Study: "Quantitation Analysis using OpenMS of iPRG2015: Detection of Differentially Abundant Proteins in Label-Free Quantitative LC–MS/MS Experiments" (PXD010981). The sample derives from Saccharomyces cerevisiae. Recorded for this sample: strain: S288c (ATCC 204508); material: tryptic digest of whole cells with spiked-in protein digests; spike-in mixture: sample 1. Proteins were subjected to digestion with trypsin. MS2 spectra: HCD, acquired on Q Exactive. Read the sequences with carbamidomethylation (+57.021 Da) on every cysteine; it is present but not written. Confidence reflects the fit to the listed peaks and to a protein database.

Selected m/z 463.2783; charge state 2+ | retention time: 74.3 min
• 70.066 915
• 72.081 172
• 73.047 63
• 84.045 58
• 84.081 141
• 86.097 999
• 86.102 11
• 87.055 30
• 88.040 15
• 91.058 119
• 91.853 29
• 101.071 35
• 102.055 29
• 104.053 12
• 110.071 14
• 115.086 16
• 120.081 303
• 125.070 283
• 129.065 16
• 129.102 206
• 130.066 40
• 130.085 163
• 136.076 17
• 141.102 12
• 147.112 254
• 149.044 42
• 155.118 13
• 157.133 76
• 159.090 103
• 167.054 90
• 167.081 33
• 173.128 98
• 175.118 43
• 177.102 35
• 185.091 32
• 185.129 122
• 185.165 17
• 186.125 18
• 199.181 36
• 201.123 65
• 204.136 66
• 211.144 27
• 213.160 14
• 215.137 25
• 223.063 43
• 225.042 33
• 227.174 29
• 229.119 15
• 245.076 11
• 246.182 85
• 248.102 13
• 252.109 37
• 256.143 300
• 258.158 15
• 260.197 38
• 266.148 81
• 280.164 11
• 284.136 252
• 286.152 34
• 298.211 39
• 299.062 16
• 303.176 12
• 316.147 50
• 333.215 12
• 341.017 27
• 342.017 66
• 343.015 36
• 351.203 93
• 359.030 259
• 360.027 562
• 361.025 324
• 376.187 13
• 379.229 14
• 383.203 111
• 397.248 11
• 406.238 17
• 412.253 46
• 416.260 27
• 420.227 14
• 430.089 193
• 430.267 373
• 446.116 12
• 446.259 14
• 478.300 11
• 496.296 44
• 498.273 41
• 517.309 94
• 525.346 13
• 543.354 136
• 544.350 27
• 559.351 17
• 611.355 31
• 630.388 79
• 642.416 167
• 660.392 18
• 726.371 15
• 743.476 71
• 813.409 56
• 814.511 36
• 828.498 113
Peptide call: PWVLPSVK, 0.99
Theoretical neutral mass: 924.5433 Da
Share of listed intensity explained: 51%
Backbone bonds with an ion: 7 of 7
Source protein: Aspartate aminotransferase, cytoplasmic (AAT2, P23542)
Residues: 47-54
Protein's organism: Saccharomyces cerevisiae
Measured neutral mass: 924.542 Da
Residues whose order the peaks leave open: none
Interpreted peaks:
- 70.07: P immonium
- 72.08: V immonium
- 84.08: K-17 immonium
- 86.10: L/I immonium
- 129.10: y1-18
- 130.09: y1-17
- 147.11: y1
- 159.09: W immonium
- 167.08: internal PS-18
- 185.09: internal PS
- 185.17: internal VL-28
- 211.14: internal LP
- 213.16: internal VL
- 246.18: y2
- 256.14: a2
- 284.14: b2
- 333.22: y3
- 383.20: b3
- 406.24: y7-17^2+
- 412.25: y4-18
- 430.27: y4
- 496.30: b4
- 525.35: y5-18
- 543.35: y5
- 642.42: y6
- 828.50: y7